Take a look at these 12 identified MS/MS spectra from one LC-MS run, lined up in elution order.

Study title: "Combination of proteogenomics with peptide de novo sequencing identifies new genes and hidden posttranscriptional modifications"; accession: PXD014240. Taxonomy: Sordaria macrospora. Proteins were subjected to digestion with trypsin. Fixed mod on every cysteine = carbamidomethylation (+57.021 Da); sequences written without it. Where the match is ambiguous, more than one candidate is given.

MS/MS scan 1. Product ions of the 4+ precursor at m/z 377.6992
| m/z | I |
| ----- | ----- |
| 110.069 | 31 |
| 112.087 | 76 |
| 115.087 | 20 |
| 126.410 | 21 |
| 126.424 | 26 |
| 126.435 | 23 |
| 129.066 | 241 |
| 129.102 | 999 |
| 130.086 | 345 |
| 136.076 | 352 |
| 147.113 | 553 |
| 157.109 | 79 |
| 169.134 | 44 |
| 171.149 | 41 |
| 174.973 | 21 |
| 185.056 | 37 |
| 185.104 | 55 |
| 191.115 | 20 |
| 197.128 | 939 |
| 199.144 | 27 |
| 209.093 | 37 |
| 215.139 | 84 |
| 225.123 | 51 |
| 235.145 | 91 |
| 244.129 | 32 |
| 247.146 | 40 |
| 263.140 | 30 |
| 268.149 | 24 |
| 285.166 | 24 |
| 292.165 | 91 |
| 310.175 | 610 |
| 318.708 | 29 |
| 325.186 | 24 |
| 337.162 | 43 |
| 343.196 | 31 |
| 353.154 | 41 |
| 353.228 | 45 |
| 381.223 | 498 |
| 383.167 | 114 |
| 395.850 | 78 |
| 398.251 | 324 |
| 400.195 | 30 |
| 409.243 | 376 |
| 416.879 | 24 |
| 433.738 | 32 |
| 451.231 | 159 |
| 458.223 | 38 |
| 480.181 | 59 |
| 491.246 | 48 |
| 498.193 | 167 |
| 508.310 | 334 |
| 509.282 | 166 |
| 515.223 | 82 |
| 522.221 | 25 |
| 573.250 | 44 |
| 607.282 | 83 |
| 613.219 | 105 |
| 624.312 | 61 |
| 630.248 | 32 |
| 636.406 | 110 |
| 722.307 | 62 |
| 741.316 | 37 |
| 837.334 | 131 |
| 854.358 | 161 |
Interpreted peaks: y1 +K 147.11 | y2 +Y 310.18 | y3 +V 409.24 | y4 +V 508.31 | y5 +K 636.41 | y5++ 318.71 | y7++ +DD 433.74 | y8++ +D 491.25 | y1-H2O 129.10 | y1-NH3 130.09 | y2-H2O 292.17 | b2-H2O 225.12 | b3-H2O 381.22 | b3-H2O++ 191.12 | b4-H2O 509.28 | b5-H2O 624.31 | b7-H2O 854.36 | a2 215.14 | internal VV-CO 171.15 | internal VV 199.14 | internal VY-CO 235.15 | internal DK 244.13 | internal VY 263.14 | internal RQ 285.17 | internal DKV 343.20 | internal IRQ 398.25 | internal RQD 400.20 | internal DDKV 458.22 | internal RQDD 515.22 | R-NH3 immonium 112.09 | Y immonium 136.08
Match: EIRQDDDKVVYK
Est. probability: 99%
Bond coverage: 7 of 11

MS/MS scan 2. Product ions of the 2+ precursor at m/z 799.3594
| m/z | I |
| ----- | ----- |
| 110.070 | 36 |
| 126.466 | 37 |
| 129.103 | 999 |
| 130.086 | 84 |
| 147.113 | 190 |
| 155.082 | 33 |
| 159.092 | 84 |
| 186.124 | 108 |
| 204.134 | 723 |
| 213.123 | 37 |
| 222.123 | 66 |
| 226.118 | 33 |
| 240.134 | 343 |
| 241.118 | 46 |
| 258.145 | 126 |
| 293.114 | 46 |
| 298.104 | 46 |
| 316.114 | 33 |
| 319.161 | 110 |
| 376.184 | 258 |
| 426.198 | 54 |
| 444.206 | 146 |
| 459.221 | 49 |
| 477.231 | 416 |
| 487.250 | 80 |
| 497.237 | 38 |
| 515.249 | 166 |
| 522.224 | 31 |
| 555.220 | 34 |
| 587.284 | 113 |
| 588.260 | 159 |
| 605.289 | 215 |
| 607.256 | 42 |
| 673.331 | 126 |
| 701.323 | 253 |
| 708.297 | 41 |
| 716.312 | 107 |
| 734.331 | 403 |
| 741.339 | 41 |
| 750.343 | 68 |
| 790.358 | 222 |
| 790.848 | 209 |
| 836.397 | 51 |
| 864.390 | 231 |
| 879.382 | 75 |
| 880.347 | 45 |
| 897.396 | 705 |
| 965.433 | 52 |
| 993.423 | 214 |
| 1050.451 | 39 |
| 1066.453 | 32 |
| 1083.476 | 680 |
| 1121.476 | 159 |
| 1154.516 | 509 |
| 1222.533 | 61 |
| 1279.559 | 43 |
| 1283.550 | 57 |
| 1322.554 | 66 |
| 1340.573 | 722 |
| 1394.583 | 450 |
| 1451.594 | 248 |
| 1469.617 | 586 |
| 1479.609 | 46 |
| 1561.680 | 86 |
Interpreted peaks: y1 +K 147.11 | y2 +G 204.13 | y3 +D 319.16 | y4 +G 376.18 | y5 +T 477.23 | y6 +Q 605.29 | y7 +E 734.33 | y8 +Y 897.40 | y9 +W 1083.48 | y10 +A 1154.52 | y11 +E 1283.55 | y12 +G 1340.57 | y13 +E 1469.62 | b2 +KE 258.15 | b4 +GE 444.21 | b5 +A 515.25 | b6 +W 701.32 | b7 +Y 864.39 | b8 +E 993.42 | b9 +Q 1121.48 | b10 +T 1222.53 | b11 +G 1279.56 | b12 +D 1394.58 | b13 +G 1451.59 | y1-H2O 129.10 | y1-NH3 130.09 | y2-H2O 186.12 | y5-H2O 459.22 | y6-H2O 587.28 | y6-NH3 588.26 | y7-H2O 716.31 | y8-H2O 879.38 | y9-NH3 1066.45 | y12-H2O 1322.55 | b2-H2O 240.13 | b2-NH3 241.12 | b4-H2O 426.20 | b5-H2O 497.24 | a5 487.25 | a6 673.33 | a7 836.40 | a8 965.43 | precursor-H2O++ 790.36 | precursor-NH3++ 790.85 | internal YE 293.11 | internal EGE-H2O 298.10 | internal EGE 316.11 | W immonium 159.09
Match: KEGEAWYEQTGDGK
Est. probability: 99%
Bond coverage: 13 of 13

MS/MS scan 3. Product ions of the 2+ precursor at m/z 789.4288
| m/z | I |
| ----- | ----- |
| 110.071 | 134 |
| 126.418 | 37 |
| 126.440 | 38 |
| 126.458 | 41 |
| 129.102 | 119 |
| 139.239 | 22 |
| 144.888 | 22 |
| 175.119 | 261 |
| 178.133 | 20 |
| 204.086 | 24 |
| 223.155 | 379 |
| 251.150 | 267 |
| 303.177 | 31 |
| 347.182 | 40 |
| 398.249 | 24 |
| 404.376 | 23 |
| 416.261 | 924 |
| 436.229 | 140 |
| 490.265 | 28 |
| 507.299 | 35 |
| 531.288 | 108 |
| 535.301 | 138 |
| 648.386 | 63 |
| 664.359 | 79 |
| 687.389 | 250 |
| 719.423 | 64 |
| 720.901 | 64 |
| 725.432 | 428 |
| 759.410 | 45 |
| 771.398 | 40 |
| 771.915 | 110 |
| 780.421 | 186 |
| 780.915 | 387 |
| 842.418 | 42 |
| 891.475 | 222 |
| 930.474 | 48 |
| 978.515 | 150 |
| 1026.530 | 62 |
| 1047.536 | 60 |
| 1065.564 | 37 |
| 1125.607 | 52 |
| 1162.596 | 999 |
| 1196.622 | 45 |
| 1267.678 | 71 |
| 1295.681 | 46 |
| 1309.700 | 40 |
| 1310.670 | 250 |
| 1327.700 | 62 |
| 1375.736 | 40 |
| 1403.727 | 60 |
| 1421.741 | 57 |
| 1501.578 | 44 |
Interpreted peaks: y1 +R 175.12 | y3 +GA 303.18 | y4 +I 416.26 | y5 +D 531.29 | y6 +R 687.39 | y9 +AGD 930.47 | y13 1327.70 | y13++ 664.36 | y14++ +I 720.90 | b2 +HI 251.15 | b4 +NA 436.23 | b5 +V 535.30 | b6 +L 648.39 | b7 +A 719.42 | b9 +GD 891.48 | b11 +RD 1162.60 | b14 +IGA 1403.73 | y4-H2O 398.25 | y8-NH3 842.42 | y10-NH3 1026.53 | y11-NH3 1125.61 | y12-NH3 1196.62 | y13-H2O 1309.70 | y13-NH3 1310.67 | b3-H2O 347.18 | b8-NH3 759.41 | a2 223.16 | a14 1375.74 | precursor-H2O++ 780.42 | precursor-NH3++ 780.92 | H immonium 110.07
Match: HINAVLAGDRDIGAR
Est. probability: 99%
Bond coverage: 11 of 14

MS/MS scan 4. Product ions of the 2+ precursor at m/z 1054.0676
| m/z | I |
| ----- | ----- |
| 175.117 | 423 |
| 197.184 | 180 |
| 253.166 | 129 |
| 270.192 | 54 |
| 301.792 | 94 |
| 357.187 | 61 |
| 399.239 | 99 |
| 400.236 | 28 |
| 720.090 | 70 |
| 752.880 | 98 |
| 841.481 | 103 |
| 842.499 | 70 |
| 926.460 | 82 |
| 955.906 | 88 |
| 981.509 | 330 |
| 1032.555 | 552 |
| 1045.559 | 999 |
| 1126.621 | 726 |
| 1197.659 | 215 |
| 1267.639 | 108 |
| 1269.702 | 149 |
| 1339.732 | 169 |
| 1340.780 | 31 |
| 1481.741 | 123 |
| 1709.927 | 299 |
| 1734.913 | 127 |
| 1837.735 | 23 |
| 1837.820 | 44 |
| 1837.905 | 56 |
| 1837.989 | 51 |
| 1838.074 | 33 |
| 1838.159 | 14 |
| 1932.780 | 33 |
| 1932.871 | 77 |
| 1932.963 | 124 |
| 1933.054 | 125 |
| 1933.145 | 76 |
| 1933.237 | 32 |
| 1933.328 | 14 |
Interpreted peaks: y1 +R 175.12 | y8 841.48 | y11 +PST 1126.62 | y12 +A 1197.66 | y14 +AA 1339.73 | b2 +LR 270.19 | b3 +E 399.24 | b11 981.51 | y3-NH3 357.19 | b2-NH3 253.17 | b17-NH3++ 752.88 | precursor-NH3++ 1045.56
Match: LREGPGSAAAAPSTPASVIAQR
Est. probability: 90%
Bond coverage: 7 of 21

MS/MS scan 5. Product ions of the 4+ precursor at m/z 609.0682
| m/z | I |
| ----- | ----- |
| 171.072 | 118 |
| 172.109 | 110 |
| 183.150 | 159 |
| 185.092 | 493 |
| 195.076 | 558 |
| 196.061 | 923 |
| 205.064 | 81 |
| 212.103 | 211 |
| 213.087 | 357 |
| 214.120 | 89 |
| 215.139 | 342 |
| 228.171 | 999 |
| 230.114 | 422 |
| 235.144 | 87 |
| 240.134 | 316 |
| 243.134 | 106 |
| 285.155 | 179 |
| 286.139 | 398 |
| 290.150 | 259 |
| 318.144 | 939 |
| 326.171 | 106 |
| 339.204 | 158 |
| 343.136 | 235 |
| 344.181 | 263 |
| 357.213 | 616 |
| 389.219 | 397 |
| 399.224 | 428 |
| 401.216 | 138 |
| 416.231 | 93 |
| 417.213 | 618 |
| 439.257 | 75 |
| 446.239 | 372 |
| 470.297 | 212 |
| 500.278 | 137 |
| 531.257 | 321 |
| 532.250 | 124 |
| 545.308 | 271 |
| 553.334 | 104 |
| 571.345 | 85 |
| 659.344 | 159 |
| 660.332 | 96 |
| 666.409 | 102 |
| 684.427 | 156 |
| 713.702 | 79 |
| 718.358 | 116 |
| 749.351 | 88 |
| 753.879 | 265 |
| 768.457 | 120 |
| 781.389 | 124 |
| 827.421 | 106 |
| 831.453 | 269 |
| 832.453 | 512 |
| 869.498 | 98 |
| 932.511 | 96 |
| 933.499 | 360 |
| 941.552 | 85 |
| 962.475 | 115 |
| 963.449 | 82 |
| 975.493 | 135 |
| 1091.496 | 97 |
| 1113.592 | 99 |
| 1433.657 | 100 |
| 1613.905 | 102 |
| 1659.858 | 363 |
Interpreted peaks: y2 +NP 230.11 | b2 +VK 228.17 | b3 +E 357.21 | b4 +L 470.30 | b5 +T 571.35 | b6 +I 684.43 | y2-H2O 212.10 | y2-NH3 213.09 | b3-H2O 339.20 | b5-H2O 553.33 | internal PGY 318.14 | internal ELT-H2O 326.17 | internal ELT 344.18 | internal PGYV 417.21 | internal KPGY 446.24 | internal PGYVN 531.26
Match: VKELTIEKGDGWGM[Oxidation]VKPGYVNP
Est. probability: 90%
Bond coverage: 6 of 21

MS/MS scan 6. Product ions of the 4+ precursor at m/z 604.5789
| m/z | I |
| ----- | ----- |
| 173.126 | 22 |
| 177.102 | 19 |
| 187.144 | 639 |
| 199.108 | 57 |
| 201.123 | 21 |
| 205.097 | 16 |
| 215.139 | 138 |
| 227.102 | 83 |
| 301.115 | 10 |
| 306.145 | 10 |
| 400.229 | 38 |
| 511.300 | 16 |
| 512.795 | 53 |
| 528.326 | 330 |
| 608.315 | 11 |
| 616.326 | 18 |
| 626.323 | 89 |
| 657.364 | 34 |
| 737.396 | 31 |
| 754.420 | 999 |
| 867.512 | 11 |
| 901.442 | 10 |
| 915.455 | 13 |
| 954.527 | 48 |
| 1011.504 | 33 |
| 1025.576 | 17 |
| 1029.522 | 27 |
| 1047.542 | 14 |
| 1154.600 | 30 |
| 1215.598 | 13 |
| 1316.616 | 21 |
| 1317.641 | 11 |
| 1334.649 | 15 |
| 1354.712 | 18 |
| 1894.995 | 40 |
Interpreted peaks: y4 528.33 | y5 +E 657.36 | y6 +P 754.42 | y7 +I 867.51 | y8 +S 954.53 | y9 +A 1025.58 | y10 +E 1154.60 | y12 +TV 1354.71 | b2 +TL 215.14 | y4-NH3 511.30 | y6-NH3 737.40 | b10-H2O 915.46 | a2 187.14 | internal TV-CO 173.13 | internal GF-CO 177.10 | internal PE-CO 199.11 | internal TV 201.12 | internal GF 205.10 | internal PE 227.10 | internal GAGD 301.12 | internal TGF 306.15 | internal PEPQR 608.32
Match: TLTGFGAGDIKTVEASIPEPQRK
Est. probability: 90%
Bond coverage: 9 of 22

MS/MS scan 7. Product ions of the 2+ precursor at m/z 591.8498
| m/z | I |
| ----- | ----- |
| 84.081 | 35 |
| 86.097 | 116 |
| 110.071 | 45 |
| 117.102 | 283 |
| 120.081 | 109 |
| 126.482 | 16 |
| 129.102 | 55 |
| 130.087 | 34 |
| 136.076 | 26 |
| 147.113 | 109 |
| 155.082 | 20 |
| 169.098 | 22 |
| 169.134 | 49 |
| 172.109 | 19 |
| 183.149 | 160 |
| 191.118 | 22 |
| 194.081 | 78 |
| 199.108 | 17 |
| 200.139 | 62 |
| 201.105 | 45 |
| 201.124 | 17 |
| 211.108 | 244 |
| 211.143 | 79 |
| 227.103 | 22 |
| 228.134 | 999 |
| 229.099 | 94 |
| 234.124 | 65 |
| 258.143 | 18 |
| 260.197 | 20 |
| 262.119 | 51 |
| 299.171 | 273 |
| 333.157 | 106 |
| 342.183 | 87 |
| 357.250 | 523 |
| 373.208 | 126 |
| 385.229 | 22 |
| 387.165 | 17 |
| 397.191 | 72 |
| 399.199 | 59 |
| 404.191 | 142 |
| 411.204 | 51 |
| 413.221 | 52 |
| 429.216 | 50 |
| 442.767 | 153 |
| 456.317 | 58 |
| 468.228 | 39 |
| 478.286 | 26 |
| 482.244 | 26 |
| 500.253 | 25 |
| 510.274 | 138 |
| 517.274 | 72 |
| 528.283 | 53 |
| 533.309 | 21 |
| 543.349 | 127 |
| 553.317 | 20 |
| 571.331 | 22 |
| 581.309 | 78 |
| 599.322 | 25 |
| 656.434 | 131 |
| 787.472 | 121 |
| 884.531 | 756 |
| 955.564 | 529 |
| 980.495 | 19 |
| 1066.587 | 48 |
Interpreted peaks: y1 +K 147.11 | y2 +L 260.20 | y3 +P 357.25 | y4 +V 456.32 | y5 +S 543.35 | y6 +I 656.43 | y7 +M 787.47 | y8 +P 884.53 | y8++ 442.77 | y9 +A 955.56 | y9++ 478.29 | b2 +VQ 228.13 | b3 +A 299.17 | y1-H2O 129.10 | y1-NH3 130.09 | y10-NH3 1066.59 | y10-H2O++ 533.31 | b2-NH3 211.11 | a2 200.14 | internal AP 169.10 | internal PL-CO 183.15 | internal PM-CO 201.11 | internal IS 201.12 | internal PL 211.14 | internal PM 229.10 | internal PMI 342.18 | internal APMI 413.22 | internal PMIS 429.22 | internal PMISV 528.28 | K-NH3 immonium 84.08 | L/I immonium 86.10
Match: VQAPMISVPLK
Est. probability: 99%
Bond coverage: 9 of 10
Further peaks fit a co-eluting peptide: NFAAIPVPLSEEDGYHIHPEK/4 at m/z 591.55, with b2 262.12 | b3 333.16 | y3 373.21 | b4 404.19 | b5 517.27 | y8 980.50

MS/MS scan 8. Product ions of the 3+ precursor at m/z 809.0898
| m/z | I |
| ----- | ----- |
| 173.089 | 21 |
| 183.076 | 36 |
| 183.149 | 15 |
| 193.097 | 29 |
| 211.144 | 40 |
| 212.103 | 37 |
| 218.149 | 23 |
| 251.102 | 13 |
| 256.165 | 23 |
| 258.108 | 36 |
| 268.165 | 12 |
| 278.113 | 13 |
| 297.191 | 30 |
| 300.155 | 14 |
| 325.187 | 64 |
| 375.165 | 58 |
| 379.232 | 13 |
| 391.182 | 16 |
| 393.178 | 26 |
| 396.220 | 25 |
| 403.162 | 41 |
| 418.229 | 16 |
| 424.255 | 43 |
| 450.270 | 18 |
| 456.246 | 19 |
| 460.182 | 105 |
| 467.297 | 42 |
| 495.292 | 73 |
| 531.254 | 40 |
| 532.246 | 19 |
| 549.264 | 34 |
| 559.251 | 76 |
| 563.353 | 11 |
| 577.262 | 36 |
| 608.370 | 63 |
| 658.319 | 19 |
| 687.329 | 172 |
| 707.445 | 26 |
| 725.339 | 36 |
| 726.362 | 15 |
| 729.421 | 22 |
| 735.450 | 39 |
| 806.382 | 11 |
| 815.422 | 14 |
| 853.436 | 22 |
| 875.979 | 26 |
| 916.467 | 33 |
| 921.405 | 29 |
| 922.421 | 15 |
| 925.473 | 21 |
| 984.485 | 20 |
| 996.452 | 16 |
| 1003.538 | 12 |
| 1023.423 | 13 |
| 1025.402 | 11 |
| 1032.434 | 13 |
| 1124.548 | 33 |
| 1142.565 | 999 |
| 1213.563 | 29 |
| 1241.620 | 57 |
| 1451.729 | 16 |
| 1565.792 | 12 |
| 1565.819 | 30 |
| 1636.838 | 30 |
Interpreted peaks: y2 +AK 218.15 | y4 +AE 418.23 | y7 +PGD 687.33 | y8 +K 815.42 | y9 +T 916.47 | y11 +PE 1142.57 | y12 +V 1241.62 | y16 1565.82 | y17 +A 1636.84 | b3 +EAG 258.11 | b6 +YGV 577.26 | y11-H2O 1124.55 | b2-H2O 183.08 | b4-H2O 403.16 | b5-H2O 460.18 | b6-H2O 559.25 | b7-H2O 658.32 | a2 173.09 | a6 549.26 | internal PL-CO 183.15 | internal PL 211.14 | internal GGP 212.10 | internal GVV 256.17 | internal GPL 268.17 | internal GYG 278.11 | internal GGPL 325.19 | internal PETK 456.25
Match: EAGYGVVLAGGPLVPETKPGDAEAK
Est. probability: 90%
Bond coverage: 11 of 24

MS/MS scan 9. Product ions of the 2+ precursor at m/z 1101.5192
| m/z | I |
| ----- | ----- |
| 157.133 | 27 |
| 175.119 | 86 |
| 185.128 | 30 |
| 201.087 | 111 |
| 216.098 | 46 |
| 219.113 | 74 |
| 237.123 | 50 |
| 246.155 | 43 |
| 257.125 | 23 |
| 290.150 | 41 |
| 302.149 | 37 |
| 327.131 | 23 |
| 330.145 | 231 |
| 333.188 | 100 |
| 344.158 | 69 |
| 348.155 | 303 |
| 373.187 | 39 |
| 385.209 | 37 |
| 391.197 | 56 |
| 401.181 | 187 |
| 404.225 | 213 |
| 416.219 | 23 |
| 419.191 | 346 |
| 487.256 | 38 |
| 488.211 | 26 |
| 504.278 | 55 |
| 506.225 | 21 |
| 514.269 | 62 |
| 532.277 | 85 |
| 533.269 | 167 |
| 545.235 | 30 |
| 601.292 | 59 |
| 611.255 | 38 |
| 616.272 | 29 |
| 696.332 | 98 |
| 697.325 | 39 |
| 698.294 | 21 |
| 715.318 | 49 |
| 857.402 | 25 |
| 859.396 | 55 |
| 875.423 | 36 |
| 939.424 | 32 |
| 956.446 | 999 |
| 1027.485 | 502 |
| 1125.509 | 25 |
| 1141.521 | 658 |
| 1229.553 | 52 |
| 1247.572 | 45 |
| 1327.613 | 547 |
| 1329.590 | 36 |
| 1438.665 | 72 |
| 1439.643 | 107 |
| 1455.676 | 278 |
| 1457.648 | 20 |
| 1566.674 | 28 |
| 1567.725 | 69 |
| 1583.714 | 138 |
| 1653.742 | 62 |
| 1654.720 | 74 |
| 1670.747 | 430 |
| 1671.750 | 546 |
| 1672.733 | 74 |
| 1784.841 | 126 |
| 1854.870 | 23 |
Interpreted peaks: y1 +R 175.12 | y2 +A 246.16 | y3 +S 333.19 | y4 +A 404.23 | y5 +E 533.27 | y6 +Y 696.33 | y7 +Y 859.40 | y8 +P 956.45 | y9 +A 1027.49 | y10 +N 1141.52 | y11 +W 1327.61 | y12 +Q 1455.68 | y13 +Q 1583.71 | y14 +S 1670.75 | y16 +AI 1854.87 | b2 +EA 201.09 | b3 +F 348.16 | b4 +A 419.19 | b5 +I 532.28 | b8 +SQQ 875.42 | y8-NH3 939.42 | y13-NH3 1566.67 | y14-NH3 1653.74 | b3-H2O 330.15 | b4-H2O 401.18 | b5-H2O 514.27 | b6-H2O 601.29 | b8-H2O 857.40 | b11-NH3 1229.55 | a4 391.20 | a5 504.28 | internal AI-CO 157.13 | internal AI 185.13 | internal SQ 216.10 | internal AF 219.11 | internal QQ 257.13 | internal AFA 290.15 | internal SQQ 344.16 | y14 isotope 1671.75
Match: EAFAISQQWNAPYYEASAR
Est. probability: 99%
Bond coverage: 17 of 18

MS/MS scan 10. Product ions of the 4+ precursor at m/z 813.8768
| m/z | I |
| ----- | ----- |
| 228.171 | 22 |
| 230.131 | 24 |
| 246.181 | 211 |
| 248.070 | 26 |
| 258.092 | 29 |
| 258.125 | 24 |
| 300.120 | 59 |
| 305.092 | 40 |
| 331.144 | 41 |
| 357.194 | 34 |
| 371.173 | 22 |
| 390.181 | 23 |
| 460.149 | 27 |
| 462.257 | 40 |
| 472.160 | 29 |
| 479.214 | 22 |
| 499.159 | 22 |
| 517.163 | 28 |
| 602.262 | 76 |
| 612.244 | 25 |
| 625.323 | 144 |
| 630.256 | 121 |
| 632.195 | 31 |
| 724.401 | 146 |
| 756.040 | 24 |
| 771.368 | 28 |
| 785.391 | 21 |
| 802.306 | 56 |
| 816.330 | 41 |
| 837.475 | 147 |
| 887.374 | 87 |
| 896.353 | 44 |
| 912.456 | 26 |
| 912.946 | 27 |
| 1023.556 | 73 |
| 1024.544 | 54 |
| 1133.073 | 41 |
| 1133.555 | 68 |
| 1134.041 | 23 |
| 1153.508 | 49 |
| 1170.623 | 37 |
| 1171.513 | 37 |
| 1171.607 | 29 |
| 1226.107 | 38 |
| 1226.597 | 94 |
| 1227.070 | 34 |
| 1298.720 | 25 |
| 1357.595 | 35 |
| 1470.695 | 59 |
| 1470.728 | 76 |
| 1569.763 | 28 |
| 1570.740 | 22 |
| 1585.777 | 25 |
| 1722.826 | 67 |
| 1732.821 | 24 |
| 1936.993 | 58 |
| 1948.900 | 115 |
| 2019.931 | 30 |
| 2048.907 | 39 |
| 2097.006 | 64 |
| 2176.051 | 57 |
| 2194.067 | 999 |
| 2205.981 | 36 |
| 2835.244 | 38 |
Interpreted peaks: y2 +VK 246.18 | y4 +TD 462.26 | y5 +Y 625.32 | y6 +V 724.40 | y7 +L 837.48 | y8 +W 1023.56 | y9 +F 1170.62 | y10 +K 1298.72 | y13 +DGD 1585.78 | y14 +H 1722.83 | y15++ +T 912.46 | y16 +L 1936.99 | y17 +C 2097.01 | y18 +P 2194.07 | y19++ +A 1133.07 | y20++ +W 1226.11 | b6 632.20 | b8 +GI 802.31 | y2-H2O 228.17 | y18-H2O 2176.05 | internal WA-CO 230.13 | internal SC 248.07 | internal PC 258.09 | internal WA 258.13 | internal PDS 300.12 | internal SCG 305.09 | internal CGI 331.14 | internal GIW 357.19 | internal PCL 371.17 | internal PDSC 460.15 | internal VYTD 479.21 | internal PDSCGI 630.26
Match: GDPDSCGIWAPCLTHDGDKFWLVYTDVK
Est. probability: 99%
Bond coverage: 17 of 27

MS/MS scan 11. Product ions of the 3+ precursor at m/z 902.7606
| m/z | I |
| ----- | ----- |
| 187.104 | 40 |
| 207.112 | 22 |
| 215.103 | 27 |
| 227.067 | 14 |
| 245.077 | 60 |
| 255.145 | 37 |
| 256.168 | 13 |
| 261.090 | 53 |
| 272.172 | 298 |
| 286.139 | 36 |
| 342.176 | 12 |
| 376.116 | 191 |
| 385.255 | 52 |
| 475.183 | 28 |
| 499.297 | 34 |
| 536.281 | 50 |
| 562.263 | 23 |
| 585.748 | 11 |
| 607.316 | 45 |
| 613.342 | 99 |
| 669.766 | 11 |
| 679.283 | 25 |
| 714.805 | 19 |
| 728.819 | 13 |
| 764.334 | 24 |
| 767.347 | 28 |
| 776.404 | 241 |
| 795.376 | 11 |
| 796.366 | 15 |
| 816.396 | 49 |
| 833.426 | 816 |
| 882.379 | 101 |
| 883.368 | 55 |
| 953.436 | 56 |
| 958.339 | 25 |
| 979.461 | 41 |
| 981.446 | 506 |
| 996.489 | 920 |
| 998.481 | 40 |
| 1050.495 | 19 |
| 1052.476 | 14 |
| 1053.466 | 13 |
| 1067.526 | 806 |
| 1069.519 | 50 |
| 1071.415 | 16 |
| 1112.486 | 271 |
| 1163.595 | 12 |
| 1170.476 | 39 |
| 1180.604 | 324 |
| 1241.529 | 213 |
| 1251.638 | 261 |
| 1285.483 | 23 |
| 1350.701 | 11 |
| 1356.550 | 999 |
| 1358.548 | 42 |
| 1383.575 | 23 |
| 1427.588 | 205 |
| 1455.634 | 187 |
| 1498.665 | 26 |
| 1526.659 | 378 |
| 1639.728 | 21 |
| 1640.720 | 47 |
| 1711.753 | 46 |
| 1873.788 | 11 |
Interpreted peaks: y2 +PR 272.17 | y3 +L 385.26 | y4 +N 499.30 | y5 +N 613.34 | y6 +Y 776.40 | y7 +G 833.43 | y8 +Y 996.49 | y9 +A 1067.53 | y10 +I 1180.60 | y11 +A 1251.64 | y12 +V 1350.70 | b3 +ADV 286.14 | b5 +LH 536.28 | b6 +A 607.32 | b7 +C 767.35 | b8 +D 882.38 | b9 +V 981.45 | b10 +M 1112.49 | b11 +E 1241.53 | b12 +D 1356.55 | b13 +V 1455.63 | b14 +A 1526.66 | b15 +I 1639.73 | y2-NH3 255.15 | y7-NH3 816.40 | y8-NH3 979.46 | y10-NH3 1163.60 | b12-H2O++ 669.77 | a14 1498.67 | internal DV 215.10 | internal ED-H2O 227.07 | internal ED 245.08 | internal AIA 256.17 | internal ME 261.09 | internal NNL 342.18 | internal MED 376.12 | internal DVME 475.18
Match: ADVLHACDVMEDVAIAYGYNNLPR
Est. probability: 99%
Bond coverage: 19 of 23

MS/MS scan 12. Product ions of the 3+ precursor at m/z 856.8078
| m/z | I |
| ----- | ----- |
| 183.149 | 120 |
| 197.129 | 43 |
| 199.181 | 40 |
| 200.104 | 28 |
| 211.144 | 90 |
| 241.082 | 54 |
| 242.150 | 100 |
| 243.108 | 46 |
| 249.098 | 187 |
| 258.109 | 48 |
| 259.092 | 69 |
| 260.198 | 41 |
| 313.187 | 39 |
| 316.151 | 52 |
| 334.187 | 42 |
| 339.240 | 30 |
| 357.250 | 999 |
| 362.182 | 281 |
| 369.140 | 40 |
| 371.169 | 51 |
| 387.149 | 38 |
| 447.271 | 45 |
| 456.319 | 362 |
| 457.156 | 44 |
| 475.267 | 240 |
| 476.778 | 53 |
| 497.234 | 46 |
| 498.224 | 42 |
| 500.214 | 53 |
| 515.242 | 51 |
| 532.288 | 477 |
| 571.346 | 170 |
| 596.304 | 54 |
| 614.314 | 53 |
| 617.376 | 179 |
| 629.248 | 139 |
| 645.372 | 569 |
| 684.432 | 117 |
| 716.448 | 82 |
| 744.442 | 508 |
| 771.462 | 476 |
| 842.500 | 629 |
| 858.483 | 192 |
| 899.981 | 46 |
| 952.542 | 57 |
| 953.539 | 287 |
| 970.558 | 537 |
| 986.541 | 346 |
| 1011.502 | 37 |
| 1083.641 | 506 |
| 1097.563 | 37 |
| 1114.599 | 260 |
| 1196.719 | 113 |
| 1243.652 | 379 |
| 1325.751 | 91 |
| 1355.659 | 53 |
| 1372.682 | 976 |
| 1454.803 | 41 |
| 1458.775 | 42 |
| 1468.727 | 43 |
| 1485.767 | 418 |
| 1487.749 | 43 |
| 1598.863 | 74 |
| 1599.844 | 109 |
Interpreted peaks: y2 +IK 260.20 | y3 +P 357.25 | y4 +V 456.32 | y5 +D 571.35 | y6 +L 684.43 | y7 +S 771.46 | y8 +A 842.50 | y9 +Q 970.56 | y10 +I 1083.64 | y11 +I 1196.72 | y13 +EE 1454.80 | b2 +[Gln->pyro-Glu]-QH 249.10 | b3 +I 362.18 | b4 +L 475.27 | b5 +G 532.29 | b6 +L 645.37 | b7 +V 744.44 | b8 +N 858.48 | b9 +Q 986.54 | b10 +Q 1114.60 | b11 +E 1243.65 | b12 +E 1372.68 | b13 +I 1485.77 | b14 +I 1598.86 | y3-H2O 339.24 | y9-H2O 952.54 | y9-NH3 953.54 | y9-H2O++ 476.78 | b12-NH3 1355.66 | a3 334.19 | a4 447.27 | a6 617.38 | a7 716.45 | internal PI-CO 183.15 | internal VP 197.13 | internal QA 200.10 | internal PI 211.14 | internal EE-H2O 241.08 | internal IQ 242.15 | internal NQ 243.11 | internal QE 258.11 | internal EE 259.09 | internal IQA 313.19 | internal SLD 316.15 | internal QEE-H2O 369.14 | internal NQQ 371.17 | internal QEE 387.15 | internal NQQE 500.21
Match: [Gln->pyro-Glu]-QHILGLVNQQEEIIQASLDVPIK
Est. probability: 99%
Bond coverage: 20 of 22